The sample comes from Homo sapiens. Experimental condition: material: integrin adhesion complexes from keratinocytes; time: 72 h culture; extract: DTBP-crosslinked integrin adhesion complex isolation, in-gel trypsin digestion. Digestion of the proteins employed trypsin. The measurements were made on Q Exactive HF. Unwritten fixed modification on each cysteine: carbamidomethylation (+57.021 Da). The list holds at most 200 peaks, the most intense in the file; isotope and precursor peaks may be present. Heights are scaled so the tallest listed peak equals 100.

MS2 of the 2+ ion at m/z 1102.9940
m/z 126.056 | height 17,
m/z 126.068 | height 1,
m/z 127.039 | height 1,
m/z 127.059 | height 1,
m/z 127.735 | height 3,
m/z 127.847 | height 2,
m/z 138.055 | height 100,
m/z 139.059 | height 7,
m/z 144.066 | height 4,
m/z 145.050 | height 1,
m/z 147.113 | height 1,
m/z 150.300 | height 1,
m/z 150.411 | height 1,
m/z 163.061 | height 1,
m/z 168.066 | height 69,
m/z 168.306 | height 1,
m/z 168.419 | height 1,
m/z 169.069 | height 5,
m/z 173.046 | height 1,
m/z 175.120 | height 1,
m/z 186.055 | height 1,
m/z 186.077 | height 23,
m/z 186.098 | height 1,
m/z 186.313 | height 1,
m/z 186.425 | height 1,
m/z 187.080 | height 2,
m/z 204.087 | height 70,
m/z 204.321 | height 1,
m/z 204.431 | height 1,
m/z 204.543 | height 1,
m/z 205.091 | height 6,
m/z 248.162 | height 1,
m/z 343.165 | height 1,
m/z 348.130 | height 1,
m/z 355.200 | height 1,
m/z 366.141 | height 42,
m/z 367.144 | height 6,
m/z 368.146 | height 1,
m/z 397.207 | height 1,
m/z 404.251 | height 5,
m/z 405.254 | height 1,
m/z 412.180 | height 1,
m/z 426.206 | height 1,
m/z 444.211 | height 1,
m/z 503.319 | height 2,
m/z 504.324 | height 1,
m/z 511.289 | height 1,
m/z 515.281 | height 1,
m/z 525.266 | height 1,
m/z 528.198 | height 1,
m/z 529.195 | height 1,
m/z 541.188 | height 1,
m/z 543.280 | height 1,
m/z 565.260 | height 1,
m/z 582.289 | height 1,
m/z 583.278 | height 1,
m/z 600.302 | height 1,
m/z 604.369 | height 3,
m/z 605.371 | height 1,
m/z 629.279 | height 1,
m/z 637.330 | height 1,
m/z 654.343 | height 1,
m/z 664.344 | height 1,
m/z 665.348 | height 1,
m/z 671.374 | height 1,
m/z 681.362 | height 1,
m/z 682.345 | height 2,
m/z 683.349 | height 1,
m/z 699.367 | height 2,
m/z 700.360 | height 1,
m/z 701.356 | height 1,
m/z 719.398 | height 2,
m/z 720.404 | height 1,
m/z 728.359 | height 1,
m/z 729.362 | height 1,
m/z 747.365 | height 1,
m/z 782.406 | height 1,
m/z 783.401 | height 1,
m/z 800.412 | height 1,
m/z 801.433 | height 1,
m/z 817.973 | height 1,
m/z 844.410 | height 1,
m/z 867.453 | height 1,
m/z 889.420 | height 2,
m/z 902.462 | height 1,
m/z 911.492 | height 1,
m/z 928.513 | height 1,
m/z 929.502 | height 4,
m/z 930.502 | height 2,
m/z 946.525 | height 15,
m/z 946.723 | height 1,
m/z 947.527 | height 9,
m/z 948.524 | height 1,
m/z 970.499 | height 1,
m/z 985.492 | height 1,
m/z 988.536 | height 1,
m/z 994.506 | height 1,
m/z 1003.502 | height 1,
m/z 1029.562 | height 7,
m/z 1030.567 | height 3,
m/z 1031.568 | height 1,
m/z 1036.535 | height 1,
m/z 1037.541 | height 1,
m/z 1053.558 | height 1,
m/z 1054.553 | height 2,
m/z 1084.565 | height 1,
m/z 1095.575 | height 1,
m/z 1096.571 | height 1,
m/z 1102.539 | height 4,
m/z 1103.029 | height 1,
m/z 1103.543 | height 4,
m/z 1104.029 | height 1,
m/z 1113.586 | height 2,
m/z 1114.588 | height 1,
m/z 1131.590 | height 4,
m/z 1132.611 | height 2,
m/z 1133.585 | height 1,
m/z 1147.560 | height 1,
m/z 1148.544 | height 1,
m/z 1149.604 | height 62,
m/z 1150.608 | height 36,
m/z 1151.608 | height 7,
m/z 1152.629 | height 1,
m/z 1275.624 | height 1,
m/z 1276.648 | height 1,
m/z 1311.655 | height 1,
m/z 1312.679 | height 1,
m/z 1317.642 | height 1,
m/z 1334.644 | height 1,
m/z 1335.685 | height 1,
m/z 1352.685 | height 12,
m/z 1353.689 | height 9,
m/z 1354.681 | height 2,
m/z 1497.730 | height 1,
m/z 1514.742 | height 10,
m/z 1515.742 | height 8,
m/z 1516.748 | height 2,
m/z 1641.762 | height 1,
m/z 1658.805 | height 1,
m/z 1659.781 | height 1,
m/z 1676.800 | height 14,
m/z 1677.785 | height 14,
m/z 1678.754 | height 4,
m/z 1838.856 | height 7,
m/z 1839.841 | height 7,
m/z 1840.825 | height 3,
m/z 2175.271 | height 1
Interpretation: LN[+1257.4494]DTVGVTK selected as M+1 90%
Theoretical neutral mass: 2202.9625 Da | Bond coverage: 7 of 8 | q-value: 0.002 | Measured neutral mass: 2203.973 Da (M+1 peak) | Residues the ladder does not order: L1-N2
Identified fragments: oxonium HexNAc fragment (138.055); oxonium HexNAc fragment isotope (139.059); oxonium HexNAc fragment (144.066); oxonium HexNAc-2H2O (168.066); oxonium HexNAc-2H2O isotope (169.069); oxonium HexNAc-H2O (186.077); oxonium HexNAc (204.087); oxonium HexHexNAc (366.141); oxonium HexHexNAc isotope (367.144); oxonium HexHexNAc 2nd isotope (368.146); y_4 (404.251); y_4 isotope (405.254); y_5 (503.319); y_5 isotope (504.324); oxonium Hex2HexNAc (528.198); b_6 (600.302); y_6 (604.369); y_6 isotope (605.371); a_7 (671.374); b_7-NH3 (682.345); b_7-NH3 isotope (683.349); b_7 (699.367); y_7 (719.398); y_7 isotope (720.404); b_8-H2O (782.406); b_8 (800.412); Y0 (946.525); Y0 isotope (947.527); Y0 2nd isotope (948.524); Y1 (1149.604); Y1 isotope (1150.608); Y1 2nd isotope (1151.608); Y2 (1352.685); Y2 isotope (1353.689); Y2 2nd isotope (1354.681); Y3 (1514.742); Y3 isotope (1515.742); Y3 2nd isotope (1516.748); Y4 (1676.800); Y5 (1838.856)